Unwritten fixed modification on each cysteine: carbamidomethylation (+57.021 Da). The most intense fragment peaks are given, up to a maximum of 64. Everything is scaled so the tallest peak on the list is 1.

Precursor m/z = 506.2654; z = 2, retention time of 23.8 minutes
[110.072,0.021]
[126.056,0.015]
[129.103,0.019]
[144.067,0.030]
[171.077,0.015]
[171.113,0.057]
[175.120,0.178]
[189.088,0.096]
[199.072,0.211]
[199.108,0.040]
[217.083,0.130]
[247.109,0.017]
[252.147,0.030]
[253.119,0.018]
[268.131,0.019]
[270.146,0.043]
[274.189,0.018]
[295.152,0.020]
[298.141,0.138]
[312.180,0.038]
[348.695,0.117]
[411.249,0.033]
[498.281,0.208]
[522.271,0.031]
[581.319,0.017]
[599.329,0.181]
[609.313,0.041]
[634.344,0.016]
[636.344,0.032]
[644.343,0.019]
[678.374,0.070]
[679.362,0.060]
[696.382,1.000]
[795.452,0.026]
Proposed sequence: DTVPTSVHR
Conf.: confident
Could also be: none
Modifications: none | Explained intensity: 89% | Protein match: Phospholipase B1, membrane-associated (PLB1, Q6P1J6) | Protein positions: 377-385 | Order taken from the database: D1-T2
Ion assignments: imm H 110.072; internal PT-CO 171.113; y(1) 175.120; a(2) 189.088; b(2)-H2O 199.072; internal PT 199.108; b(2) 217.083; y(2)-NH3 295.152; b(3)-H2O 298.141; y(2) 312.180; y(6)++ 348.695; y(3) 411.249; y(4) 498.281; internal PTSVH 522.271; y(5)-H2O 581.319; y(5) 599.329; y(6)-H2O 678.374; y(6)-NH3 679.362; y(6) 696.382; y(7) 795.452

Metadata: Sample species: Homo sapiens. The spectra were recorded with HCD fragmentation.